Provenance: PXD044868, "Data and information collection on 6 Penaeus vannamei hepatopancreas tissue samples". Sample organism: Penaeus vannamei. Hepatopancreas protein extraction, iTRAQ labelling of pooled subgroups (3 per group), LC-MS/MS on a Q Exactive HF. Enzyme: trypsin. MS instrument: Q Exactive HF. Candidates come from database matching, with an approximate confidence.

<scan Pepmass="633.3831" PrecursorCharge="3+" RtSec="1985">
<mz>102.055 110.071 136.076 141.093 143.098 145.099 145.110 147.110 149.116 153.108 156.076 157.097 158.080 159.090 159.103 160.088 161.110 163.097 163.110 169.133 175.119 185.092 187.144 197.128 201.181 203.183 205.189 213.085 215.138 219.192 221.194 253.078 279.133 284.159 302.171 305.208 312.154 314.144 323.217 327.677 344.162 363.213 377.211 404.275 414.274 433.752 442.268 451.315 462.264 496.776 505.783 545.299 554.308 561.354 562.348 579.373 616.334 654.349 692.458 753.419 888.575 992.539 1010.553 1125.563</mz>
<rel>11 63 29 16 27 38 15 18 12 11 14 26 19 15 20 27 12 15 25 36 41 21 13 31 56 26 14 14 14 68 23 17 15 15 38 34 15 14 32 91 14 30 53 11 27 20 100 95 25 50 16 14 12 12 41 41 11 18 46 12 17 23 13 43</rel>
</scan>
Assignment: [+304.2054]-HPDVLGSPVIQK[+304.2054], almost certain, 99%
Monoisotopic mass: 1897.1247 Da; Mass error: +1.5 ppm; Explained intensity: 54%; Backbone bonds with an ion: 10 of 11; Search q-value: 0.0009; Protein: Mannose-6-phosphate isomerase (C7M84_004860, A0A3R7SV40); Organism: Penaeus vannamei; Observed mass: 1897.127 Da; Order not shown by the fragments: P2-D3
Peak labels: 110.071 (imm(H)) | 157.097 (internal-SP-CO) | 169.133 (internal-PV-CO) | 185.092 (internal-SP) | 197.128 (internal-PV) | 213.085 (internal-PD) | 284.159 (internal-SPV) | 305.208 (whole tag) | 312.154 (internal-PDV) | 327.677 (b3(2+)) | 377.211 (b4(2+)) | 414.274 (a1) | 433.752 (b5(2+)) | 442.268 (b1) | 451.315 (y1) | 462.264 (b6(2+)) | 496.776 (b7-H2O(2+)) | 505.783 (b7(2+)) | 545.299 (b8-H2O(2+)) | 554.308 (b8(2+)) | 562.348 (y2-NH3) | 579.373 (y2) | 654.349 (b3) | 692.458 (y3) | 753.419 (b4) | 888.575 (y5) | 992.539 (b7-H2O) | 1010.553 (b7)